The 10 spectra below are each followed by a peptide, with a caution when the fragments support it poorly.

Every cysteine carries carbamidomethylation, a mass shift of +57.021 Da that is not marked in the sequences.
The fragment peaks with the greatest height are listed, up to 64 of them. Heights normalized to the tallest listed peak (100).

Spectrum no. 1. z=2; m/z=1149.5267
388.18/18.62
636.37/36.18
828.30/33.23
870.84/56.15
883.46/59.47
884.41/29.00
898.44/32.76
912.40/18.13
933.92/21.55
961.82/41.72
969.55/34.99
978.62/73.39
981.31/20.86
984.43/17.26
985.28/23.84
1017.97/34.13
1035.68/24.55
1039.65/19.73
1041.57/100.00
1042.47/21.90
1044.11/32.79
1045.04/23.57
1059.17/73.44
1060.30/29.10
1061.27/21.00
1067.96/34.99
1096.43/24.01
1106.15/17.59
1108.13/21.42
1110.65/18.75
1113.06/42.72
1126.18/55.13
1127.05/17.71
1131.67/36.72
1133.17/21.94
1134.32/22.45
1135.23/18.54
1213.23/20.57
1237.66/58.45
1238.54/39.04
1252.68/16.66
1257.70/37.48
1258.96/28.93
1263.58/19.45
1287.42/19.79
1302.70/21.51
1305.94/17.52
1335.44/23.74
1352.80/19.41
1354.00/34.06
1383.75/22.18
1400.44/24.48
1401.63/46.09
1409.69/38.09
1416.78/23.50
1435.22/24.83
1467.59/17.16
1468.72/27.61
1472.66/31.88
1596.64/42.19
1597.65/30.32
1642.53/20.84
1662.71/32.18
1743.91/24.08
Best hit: IDNPDFEDDPEIYVFDNLK
Match confidence: 99%
Peak assignments:
978.62	y16++
1237.66	y10+
1596.64	y13+
1238.54	y10+ isotope
636.37	y5+
898.44	y7+
1662.71	b14+
1597.65	y13+ isotope
1035.68	y17++
1400.44	b12+
1743.91	y14+
1287.42	b11+
1352.80	y11+
1467.59	y12+

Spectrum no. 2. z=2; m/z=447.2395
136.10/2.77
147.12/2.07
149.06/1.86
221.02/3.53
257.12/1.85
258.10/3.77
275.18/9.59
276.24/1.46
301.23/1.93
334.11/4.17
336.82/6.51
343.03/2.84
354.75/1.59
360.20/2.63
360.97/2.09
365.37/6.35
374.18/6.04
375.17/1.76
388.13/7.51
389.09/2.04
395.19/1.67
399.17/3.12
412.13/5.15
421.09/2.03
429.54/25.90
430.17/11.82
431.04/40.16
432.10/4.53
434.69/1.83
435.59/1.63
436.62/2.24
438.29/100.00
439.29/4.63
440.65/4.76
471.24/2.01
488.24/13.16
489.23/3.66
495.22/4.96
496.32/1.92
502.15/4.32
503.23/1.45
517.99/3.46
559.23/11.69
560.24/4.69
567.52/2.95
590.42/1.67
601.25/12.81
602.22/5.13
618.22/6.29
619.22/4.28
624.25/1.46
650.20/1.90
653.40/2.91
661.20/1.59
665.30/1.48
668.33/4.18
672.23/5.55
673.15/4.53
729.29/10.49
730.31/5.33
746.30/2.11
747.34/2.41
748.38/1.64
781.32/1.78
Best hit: YGLFHQK as its M+1 isotope
Match confidence: 95%
Peak assignments:
559.23	y4+
729.29	y6+
275.18	y2+
618.22	b5+
672.23	y5+
730.31	y6+ isotope
412.13	y3+
560.24	y4+ isotope
334.11	b3+
258.10	y2-NH3+
221.02	b2+
746.30	b6+
147.12	y1+

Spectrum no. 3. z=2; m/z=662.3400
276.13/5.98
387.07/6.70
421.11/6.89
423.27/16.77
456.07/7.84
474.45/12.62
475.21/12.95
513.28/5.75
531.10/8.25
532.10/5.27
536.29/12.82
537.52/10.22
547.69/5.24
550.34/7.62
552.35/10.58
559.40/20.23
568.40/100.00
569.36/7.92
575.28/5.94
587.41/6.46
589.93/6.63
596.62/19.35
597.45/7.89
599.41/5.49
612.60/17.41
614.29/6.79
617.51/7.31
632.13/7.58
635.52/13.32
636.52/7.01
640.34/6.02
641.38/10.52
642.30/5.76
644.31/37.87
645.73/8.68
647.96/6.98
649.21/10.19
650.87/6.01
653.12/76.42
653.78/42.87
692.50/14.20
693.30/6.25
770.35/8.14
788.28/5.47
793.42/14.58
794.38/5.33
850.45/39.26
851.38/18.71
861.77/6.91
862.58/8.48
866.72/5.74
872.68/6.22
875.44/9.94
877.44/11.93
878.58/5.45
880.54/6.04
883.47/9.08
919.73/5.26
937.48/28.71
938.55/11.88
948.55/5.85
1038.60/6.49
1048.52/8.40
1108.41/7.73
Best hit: MGPTSGTGVLFTR
Match confidence: 99%
Peak assignments:
568.40	y11++
653.12	parent-H2O++
850.45	y8+
937.48	y9+
559.40	y11-H2O++
851.38	y8+ isotope
423.27	y3+
793.42	y7+
692.50	y6+
635.52	y5+
536.29	y4+
938.55	y9+ isotope
883.47	b10-H2O+
1048.52	b11+
531.10	b6+
770.35	b9-H2O+
632.13	b7+
636.52	y5+ isotope
614.29	b7-H2O+
387.07	b4+
1038.60	y10+
693.30	y6+ isotope
276.13	y2+
513.28	b6-H2O+
788.28	b9+
794.38	y7+ isotope

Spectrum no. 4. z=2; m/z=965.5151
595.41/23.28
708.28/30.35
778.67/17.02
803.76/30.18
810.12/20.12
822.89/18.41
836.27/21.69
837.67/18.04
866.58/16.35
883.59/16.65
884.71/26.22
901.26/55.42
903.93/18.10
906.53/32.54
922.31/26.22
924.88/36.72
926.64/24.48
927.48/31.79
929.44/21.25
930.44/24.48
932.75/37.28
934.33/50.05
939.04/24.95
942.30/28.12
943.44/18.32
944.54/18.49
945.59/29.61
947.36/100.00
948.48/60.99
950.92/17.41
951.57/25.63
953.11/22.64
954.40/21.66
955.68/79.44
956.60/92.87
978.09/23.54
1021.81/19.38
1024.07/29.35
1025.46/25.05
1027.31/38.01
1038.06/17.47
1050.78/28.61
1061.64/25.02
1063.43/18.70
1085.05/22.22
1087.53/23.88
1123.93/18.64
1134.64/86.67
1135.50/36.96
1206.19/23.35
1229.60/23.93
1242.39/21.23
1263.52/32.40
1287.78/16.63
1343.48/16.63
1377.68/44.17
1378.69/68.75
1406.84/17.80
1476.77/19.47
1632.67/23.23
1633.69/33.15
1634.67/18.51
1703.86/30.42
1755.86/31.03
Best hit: KPAGVVNEAVQQIAYADR as its M+1 isotope
Match confidence: 99%
Peak assignments:
1134.64	y10+
955.68	parent-H2O++
901.26	y17++
1377.68	y12+
1135.50	y10+ isotope
1263.52	y11+
1703.86	y16+
708.28	y6+
595.41	y5+
1632.67	y15+
836.27	y7+
1476.77	y13+
1063.43	y9+
866.58	b9+

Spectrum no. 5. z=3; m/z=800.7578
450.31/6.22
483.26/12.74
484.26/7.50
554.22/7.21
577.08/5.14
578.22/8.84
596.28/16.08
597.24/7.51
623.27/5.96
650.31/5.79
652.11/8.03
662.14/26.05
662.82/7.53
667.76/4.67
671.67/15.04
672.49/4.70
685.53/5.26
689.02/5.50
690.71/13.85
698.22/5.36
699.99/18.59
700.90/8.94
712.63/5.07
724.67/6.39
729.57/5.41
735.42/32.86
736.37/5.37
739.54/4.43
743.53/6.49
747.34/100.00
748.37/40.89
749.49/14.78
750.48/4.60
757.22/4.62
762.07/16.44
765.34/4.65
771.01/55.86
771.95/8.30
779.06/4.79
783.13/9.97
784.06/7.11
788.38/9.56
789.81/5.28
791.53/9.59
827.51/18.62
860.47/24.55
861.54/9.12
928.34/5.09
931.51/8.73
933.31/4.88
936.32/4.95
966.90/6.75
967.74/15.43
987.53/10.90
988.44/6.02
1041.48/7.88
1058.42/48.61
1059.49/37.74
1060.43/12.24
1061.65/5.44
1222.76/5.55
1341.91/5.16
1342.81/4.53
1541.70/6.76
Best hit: PVNFTADELAPSVGAAIPTVFQR
Match confidence: 90%
Peak assignments:
747.34	y6+
771.01	b16++
1058.42	b10+
748.37	y6+ isotope
1059.49	y10+
735.42	b15++
860.47	y7+
827.51	b17++
699.99	b14++
762.07	b16-H2O++
671.67	y13++ or b13++
690.71	b14-H2O++
1060.43	y10+ isotope
987.53	b9+
861.54	y7+ isotope
578.22	b11++
931.51	y8+
966.90	b20-H2O++
450.31	y3+
988.44	b9+ isotope
623.27	y12++
650.31	y5+

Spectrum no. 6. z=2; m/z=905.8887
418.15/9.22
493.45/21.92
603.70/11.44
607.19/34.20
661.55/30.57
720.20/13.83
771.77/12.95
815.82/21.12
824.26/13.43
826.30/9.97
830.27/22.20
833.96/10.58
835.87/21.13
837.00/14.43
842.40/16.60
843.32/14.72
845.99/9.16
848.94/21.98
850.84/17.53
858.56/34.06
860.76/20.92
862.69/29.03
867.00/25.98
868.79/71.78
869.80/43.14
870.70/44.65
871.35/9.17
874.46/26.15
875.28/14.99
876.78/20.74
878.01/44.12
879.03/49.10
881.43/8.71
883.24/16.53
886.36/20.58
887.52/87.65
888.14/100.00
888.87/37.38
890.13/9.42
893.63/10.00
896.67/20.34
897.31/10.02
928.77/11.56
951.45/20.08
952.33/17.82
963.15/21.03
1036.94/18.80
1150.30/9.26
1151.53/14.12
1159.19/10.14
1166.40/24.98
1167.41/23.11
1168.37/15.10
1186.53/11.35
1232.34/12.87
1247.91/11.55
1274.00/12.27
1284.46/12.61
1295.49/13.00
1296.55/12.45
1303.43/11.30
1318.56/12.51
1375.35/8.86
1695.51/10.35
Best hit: GASDGQETNGSSLNGSDSK
Match confidence: 90%
Peak assignments:
607.19	y6+
1166.40	y12+
1167.41	y12+ isotope
493.45	y5+
951.45	y10+
842.40	b9-H2O+
720.20	y7+
1295.49	y13+
1318.56	b14+
1296.55	y13+ isotope
1186.53	b13-H2O+

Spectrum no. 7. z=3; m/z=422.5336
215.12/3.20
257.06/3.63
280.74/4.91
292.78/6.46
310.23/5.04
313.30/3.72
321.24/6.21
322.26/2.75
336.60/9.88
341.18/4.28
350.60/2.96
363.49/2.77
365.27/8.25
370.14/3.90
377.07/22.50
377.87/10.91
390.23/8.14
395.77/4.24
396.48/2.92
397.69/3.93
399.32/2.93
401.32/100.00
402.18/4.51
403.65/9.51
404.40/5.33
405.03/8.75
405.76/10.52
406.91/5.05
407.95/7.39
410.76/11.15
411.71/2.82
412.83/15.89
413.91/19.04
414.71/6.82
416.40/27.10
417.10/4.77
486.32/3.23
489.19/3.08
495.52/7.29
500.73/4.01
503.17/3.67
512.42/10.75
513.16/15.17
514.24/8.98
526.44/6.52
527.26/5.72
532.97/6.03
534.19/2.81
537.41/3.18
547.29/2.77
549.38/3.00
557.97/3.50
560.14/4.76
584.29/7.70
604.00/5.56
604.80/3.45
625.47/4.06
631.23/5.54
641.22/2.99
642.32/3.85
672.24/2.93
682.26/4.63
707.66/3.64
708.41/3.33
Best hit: RPEEIGAGDQGH
Match confidence: 99%
Peak assignments:
513.16	y5+
512.42	b4+
405.76	b8++
365.27	b3-H2O+
584.29	y6+
341.18	y3+
625.47	b5+
641.22	y7+

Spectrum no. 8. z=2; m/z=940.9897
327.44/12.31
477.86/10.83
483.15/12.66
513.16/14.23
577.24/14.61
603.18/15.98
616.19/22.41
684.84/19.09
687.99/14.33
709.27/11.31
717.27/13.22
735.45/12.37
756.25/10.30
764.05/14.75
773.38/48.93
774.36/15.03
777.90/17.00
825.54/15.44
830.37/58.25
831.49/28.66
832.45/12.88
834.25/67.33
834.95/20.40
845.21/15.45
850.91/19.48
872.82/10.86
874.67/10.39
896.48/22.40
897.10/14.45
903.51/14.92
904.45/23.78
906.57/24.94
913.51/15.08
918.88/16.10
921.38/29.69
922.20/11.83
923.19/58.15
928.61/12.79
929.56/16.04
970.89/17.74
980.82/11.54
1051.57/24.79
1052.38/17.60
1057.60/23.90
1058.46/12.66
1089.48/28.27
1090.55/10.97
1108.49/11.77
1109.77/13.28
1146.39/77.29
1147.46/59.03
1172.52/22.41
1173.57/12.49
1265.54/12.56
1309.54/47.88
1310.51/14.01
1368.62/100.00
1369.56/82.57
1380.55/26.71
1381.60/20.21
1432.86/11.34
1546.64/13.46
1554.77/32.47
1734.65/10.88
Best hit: NVLGEPVDNLGPVQNSTK
Match confidence: 99%
Peak assignments:
1368.62	y13+
1369.56	y13+ isotope
834.25	y16++
830.37	y8+
773.38	y7+
1554.77	y15+
921.38	b9-NH3+
831.49	y8+ isotope
1051.57	b10+
1057.60	y10+
1172.52	y11+
684.84	y13++
1052.38	b10+ isotope
777.90	y15++
774.36	y7+ isotope
577.24	y5+
513.16	b5+
1546.64	b15+
1058.46	y10+ isotope
1173.57	y11+ isotope
922.20	b9-NH3+ isotope
1108.49	b11+
1432.86	b14+
709.27	b7+

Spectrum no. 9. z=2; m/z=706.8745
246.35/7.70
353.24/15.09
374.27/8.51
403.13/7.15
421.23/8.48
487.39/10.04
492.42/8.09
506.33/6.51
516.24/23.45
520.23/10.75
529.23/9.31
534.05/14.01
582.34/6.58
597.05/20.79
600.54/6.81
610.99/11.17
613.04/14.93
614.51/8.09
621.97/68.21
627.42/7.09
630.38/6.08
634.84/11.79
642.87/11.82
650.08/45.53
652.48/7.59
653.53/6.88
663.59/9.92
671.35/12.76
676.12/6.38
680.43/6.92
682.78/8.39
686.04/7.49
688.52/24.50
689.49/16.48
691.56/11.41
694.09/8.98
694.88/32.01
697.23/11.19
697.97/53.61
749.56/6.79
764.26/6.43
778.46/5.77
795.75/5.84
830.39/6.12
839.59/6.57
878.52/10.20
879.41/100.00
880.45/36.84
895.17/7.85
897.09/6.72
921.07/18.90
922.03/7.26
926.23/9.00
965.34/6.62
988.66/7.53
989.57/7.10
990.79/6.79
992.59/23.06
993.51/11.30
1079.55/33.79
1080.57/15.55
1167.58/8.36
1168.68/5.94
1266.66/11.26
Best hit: GIYSLNN[+0.9840]YLQVK
Match confidence: 55%
Alternatives: GIYSLN[+0.9840]NYLQVK 45%
Same sequence; the site is what is uncertain.
Peak assignments, taking the likeliest candidate:
879.41	y7+
621.97	y10++
697.97	parent-H2O++
650.08	y5+
880.45	y7+ isotope
1079.55	y9+
516.24	b5-H2O+
992.59	y8+
1080.57	y9+ isotope
534.05	b5+
993.51	y8+ isotope
1266.66	b11+
487.39	y4+
926.23	b8+
374.27	y3+
421.23	b4+
1167.58	b10+
246.35	y2+
403.13	b4-H2O+
506.33	a5+
630.38	b6-H2O+
1168.68	b10+ isotope

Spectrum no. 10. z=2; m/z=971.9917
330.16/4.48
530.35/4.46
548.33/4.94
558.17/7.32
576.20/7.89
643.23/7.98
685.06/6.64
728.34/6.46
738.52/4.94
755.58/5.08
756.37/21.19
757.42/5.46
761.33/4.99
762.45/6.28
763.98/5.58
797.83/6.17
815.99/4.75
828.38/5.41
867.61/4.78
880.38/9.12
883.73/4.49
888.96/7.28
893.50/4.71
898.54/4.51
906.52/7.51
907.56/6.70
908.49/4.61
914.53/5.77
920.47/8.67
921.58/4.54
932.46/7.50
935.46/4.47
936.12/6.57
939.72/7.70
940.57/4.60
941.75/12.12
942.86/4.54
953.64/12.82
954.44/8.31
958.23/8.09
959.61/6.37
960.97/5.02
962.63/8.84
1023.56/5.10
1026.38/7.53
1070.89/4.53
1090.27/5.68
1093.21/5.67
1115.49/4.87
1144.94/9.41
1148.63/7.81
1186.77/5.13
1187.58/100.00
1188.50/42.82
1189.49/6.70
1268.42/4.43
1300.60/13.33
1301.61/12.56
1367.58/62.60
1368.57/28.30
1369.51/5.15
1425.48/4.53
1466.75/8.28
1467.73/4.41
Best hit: N[+0.9840]GIDEILPLGPLNEYER
Match confidence: 80%
Peak assignments:
1187.58	y10+
1188.50	y10+ isotope
756.37	b7+
1300.60	y11+
1301.61	y11+ isotope
962.63	parent-H2O++
920.47	y7+
643.23	b6+
728.34	a7+
914.53	y16++
757.42	b7+ isotope
1023.56	b10+
921.58	y7+ isotope

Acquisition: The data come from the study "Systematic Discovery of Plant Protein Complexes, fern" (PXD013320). Sample origin: Ceratopteris richardii. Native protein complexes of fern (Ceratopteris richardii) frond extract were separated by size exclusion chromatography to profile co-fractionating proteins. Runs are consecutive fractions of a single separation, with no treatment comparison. Digestion protease: trypsin. MS/MS acquired on Orbitrap Fusion. Fragment tolerance: 0.5 m/z.